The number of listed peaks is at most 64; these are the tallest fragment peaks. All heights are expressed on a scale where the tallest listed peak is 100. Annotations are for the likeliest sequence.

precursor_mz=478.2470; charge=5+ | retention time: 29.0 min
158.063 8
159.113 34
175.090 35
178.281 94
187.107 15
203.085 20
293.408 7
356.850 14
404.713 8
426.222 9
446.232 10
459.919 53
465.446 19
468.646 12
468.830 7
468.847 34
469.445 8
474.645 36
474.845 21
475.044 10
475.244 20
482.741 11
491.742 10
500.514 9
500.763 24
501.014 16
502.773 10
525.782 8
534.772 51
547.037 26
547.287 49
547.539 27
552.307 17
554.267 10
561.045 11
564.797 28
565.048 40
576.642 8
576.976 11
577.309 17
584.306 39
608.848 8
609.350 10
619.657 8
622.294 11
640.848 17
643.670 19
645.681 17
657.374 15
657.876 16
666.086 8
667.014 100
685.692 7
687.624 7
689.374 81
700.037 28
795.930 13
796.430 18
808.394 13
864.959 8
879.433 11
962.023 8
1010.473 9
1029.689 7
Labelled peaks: {"y6++": 404.713, "y8++ +LM(+15.99)": 534.772, "y8+++": 356.850, "y9++ +V": 584.306, "y10++ +I": 640.848, "y11++ +P": 689.374, "y11+++": 459.919, "y13++ +NV": 795.930, "y14+++ +H": 576.642, "y15+++ +E": 619.657, "y17+++ +AA": 667.014, "y18+++ +V": 700.037, "b2 +MA": 203.085, "b10": 1010.473, "b11++ +P": 554.267, "y8-CH4SO++": 502.773, "y9-CH4SO++": 552.307, "y10-CH4SO++": 608.848, "y11-CH4SO++": 657.374, "a2": 175.090, "prec-CH4SO^5": 465.446, "prec-H2O^5": 474.645, "prec-NH3^5": 474.845, "int(SV-CO)": 159.113, "int(SV)": 187.107, "prec-NH3^5 isotope": 475.044, "prec-NH3^5 2nd isotope": 475.244, "y14+++ isotope": 576.976, "y14+++ 2nd isotope": 577.309, "y10-CH4SO++ isotope": 609.350, "y11-CH4SO++ isotope": 657.876, "y13++ isotope": 796.430}
Putative peptide: MASVAAEHNVPIVLM(+15.99)HNRPER
Confidence in the match: almost certain
Modifications: oxidation on M15 | Molecular formula: C101H167N33O30S2 | Theoretical neutral mass: 2386.1998 Da | Explained intensity: 58% | Backbone bonds with an ion: 11 of 20 | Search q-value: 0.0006 | Protein match: Dihydropteroate synthase (sul, P28822) | Location: 136-156 | Organism: Bacillus subtilis | Observed mass: 2386.199 Da

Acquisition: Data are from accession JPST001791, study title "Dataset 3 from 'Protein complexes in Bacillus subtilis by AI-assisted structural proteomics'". The sample was sourced from Bacillus subtilis subsp. subtilis str. 168. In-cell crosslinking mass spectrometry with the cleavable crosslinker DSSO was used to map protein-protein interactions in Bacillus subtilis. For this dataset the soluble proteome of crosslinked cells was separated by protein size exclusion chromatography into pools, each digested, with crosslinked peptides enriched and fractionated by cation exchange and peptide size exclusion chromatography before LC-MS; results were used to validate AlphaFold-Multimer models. Experimental condition: strain: 168; material: cells, soluble proteome; treatment: in-cell crosslinking with DSSO; extract: crosslinked peptides enriched by cation exchange and size exclusion chromatography. Digestion enzyme: trypsin. The peptides were measured on Orbitrap Fusion Lumos.